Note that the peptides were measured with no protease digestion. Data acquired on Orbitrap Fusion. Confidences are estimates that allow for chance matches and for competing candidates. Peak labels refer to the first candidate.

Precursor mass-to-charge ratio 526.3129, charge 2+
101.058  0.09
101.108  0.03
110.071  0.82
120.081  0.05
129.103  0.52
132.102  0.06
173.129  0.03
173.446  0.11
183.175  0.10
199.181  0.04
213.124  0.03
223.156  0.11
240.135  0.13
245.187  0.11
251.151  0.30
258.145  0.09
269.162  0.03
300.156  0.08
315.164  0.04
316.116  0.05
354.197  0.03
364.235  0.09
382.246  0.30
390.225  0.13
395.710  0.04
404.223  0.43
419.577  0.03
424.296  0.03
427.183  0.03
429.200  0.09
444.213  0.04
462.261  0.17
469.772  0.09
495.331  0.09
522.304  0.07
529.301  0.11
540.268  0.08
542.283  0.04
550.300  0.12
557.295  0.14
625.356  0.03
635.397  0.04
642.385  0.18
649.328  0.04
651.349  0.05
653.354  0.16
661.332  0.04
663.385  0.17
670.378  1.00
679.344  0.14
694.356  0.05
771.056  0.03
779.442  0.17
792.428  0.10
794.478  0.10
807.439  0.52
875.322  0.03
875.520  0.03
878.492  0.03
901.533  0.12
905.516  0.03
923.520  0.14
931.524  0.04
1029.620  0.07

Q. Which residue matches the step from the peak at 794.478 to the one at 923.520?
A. Spacing 129.042 -> glutamate (E), residue mass 129.043.

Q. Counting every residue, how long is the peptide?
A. A total of 9 residues.

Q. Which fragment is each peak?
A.
* 132.102 = y1
* 245.187 = y2
* 382.246 = y3
* 495.331 = y4
* 794.478 = y7
* 923.520 = y8
* 462.261 = y8^2
* 258.145 = b2
* 315.164 = b3
* 444.213 = b4
* 557.295 = b5
* 670.378 = b6
* 807.439 = b7
* 404.223 = b7^2
* 364.235 = y3-H2O
* 905.516 = y8-H2O
* 240.135 = b2-H2O
* 427.183 = b4-NH3
* 540.268 = b5-NH3
* 653.354 = b6-NH3
* 395.710 = b7-NH3^2
* 101.108 = a1
* 529.301 = a5
* 642.385 = a6
* 779.442 = a7
* 223.156 = IH-CO internal
* 251.151 = IH internal
* 300.156 = GEI internal
* 316.116 = EGE internal
* 429.200 = EGEI internal
* 110.071 = immonium H

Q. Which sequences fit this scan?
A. KEGEIIHLI [very high]

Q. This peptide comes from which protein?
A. CD2-associated protein (CD2AP, Q9Y5K6), residues 291 to 299.

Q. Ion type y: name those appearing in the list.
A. y1, y2, y3, y4, y7 and y8.

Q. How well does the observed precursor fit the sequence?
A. The calculated value is m/z 526.3109, and the resulting error is +3.7 ppm.

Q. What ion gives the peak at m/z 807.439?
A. m/z 807.439 is labelled b7, which refers to the first 7 residues (KEGEIIH), charge 1+.